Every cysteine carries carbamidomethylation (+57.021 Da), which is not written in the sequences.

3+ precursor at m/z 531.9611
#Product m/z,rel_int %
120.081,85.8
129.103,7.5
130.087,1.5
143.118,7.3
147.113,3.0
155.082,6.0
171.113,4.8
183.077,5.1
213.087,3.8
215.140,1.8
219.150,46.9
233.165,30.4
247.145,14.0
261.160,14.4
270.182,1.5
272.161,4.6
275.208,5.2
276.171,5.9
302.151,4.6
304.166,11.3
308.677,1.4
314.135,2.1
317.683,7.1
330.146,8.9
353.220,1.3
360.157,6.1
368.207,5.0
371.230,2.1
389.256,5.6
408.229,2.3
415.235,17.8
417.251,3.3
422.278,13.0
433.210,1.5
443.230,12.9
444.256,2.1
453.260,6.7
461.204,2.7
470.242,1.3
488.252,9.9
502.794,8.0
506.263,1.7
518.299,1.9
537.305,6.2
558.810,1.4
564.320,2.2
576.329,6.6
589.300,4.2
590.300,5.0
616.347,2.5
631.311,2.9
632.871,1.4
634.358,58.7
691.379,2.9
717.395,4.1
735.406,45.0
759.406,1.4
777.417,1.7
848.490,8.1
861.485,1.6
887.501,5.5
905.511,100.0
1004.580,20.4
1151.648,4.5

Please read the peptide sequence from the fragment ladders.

Precursor m/z 531.9611, charge 3+, neutral mass 1592.861 Da.

Stepping through the y ions from the C-terminus, beginning from water plus a proton (19.018):
y1 147.113: +128.095 = K
y2 275.208: +128.095 = K
y3 422.278: +147.070 = F
y4 537.305: +115.027 = D
y5 634.358: +97.053 = P
y6 735.406: +101.048 = T
y7 848.490: +113.084 = L/I
y8 905.511: +57.021 = G
y9 1004.580: +99.069 = V
y10 1151.648: +147.068 = F
Subtracting the last y ion from MH+: 442.22 = an unresolved gap

Start at 1.007 (a proton) and follow the b series from the N-terminus:
b ion 183.077: +182.070 = an unresolved gap
b ion 330.146: +147.069 = F
b ion 443.230: +113.084 = L/I
b ion 590.300: +147.070 = F

Together the steps give <182.070>FLFVGLTPDFKK, with each open stretch written as its mass. Leu and Ile weigh the same, so both are written L.

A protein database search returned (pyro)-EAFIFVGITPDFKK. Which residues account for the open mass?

(pyro)-EA weighs 182.069, for the gap of 182.070.
The peptide's calculated mass is 1592.860 Da.

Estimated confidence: firm, 99%
Ion assignments: 147.113 = y1, 275.208 = y2, 422.278 = y3, 537.305 = y4, 634.358 = y5, 317.683 = y5^2, 735.406 = y6, 368.207 = y6^2, 848.490 = y7, 905.511 = y8, 453.260 = y8^2, 1004.580 = y9, 502.794 = y9^2, 1151.648 = y10, 576.329 = y10^2, 632.871 = y11^2, 183.077 = b2, 330.146 = b3, 443.230 = b4, 590.300 = b5, 129.103 = y1-H2O, 130.087 = y1-NH3, 616.347 = y5-H2O, 308.677 = y5-H2O^2, 717.395 = y6-H2O, 887.501 = y8-H2O, 444.256 = y8-H2O^2, 155.082 = a2, 302.151 = a3, 415.235 = a4, 143.118 = int GI-CO, 171.113 = int GI, 213.087 = int PD, 215.140 = int IT, 219.150 = int FV-CO, 233.165 = int FI-CO, 247.145 = int FV, 261.160 = int FI, 270.182 = int VGI, 272.161 = int GIT, 276.171 = int FK, 304.166 = int FVG, 314.135 = int TPD, 360.157 = int PDF, 371.230 = int VGIT, 408.229 = int FIF, 417.251 = int IFVG, 461.204 = int TPDF, 488.252 = int PDFK, 120.081 = imm. F